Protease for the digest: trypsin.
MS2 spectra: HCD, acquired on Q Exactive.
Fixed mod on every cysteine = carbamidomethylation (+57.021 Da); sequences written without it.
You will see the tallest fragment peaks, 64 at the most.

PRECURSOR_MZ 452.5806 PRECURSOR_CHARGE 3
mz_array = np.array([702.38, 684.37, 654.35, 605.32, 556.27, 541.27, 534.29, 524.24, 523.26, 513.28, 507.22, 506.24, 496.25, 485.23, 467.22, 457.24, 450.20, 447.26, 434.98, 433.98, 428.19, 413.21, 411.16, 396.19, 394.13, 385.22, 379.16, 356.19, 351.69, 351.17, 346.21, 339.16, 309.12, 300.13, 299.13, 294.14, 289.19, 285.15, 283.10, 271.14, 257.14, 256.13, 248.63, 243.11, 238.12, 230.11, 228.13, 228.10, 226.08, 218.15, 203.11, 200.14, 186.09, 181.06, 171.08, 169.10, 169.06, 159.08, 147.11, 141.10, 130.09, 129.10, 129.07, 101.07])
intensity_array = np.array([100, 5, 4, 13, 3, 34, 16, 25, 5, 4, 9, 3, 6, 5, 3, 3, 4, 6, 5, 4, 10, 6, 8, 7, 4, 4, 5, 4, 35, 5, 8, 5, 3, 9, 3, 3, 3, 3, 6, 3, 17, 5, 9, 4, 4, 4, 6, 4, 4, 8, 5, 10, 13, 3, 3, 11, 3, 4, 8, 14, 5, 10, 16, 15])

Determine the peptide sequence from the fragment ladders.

The 3+ precursor at m/z 452.5806 corresponds to a neutral mass of 1354.720 Da.

y-ion ladder, read starting at the C-terminus, from H2O plus a proton (19.018):
y1 147.11: +128.09 = K
y2 218.15: +71.04 = A
y3 289.19: +71.04 = A
y4 346.21: +57.02 = G
y5 447.26: +101.05 = T
y6 534.29: +87.03 = S
y7 605.32: +71.03 = A
y8 702.38: +97.06 = P
The whole peptide (MH+) lies 653.35 above the last y ion, matching a gap, left open

For the b series, read from the N-terminus and start from a proton (1.007):
b? 129.07: +128.06 = a gap that could be Q, or A + G
b? 186.09: +57.02 = G
b? 428.19: +242.10 = a gap that could be N + Q
b? 541.27: +113.08 = L/I
b? 654.35: +113.08 = L/I

Partial sequence: <128.06>G<242.10>LLPASTGAAK. Each L may be isoleucine.

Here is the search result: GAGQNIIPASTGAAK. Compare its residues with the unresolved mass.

Gap 128.06 -> GA (128.059)
Gap 242.10 -> QN (242.102)
Total: 1354.720 Da calculated, 1354.720 Da from the precursor.

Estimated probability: 0.99
Matched peaks:
101.07,a(2)
129.07,b(2)
129.10,y(1)-H2O
130.09,y(1)-NH3
141.10,PA-CO internal
147.11,y(1)
159.08,AS internal
169.10,PA internal
186.09,b(3)
200.14,y(2)-H2O
218.15,y(2)
228.13,NI internal
230.11,TGA internal
238.12,PAS-H2O internal
243.11,QN internal
256.13,PAS internal
289.19,y(3)
300.13,GQN internal
346.21,y(4)
351.69,y(8)²⁺
356.19,QNI internal
411.16,b(5)-NH3
413.21,GQNI internal
428.19,b(5)
447.26,y(5)
485.23,PASTGA internal
513.28,a(6)
523.26,b(6)-H2O
524.24,b(6)-NH3
534.29,y(6)
541.27,b(6)
605.32,y(7)
654.35,b(7)
684.37,y(8)-H2O
702.38,y(8)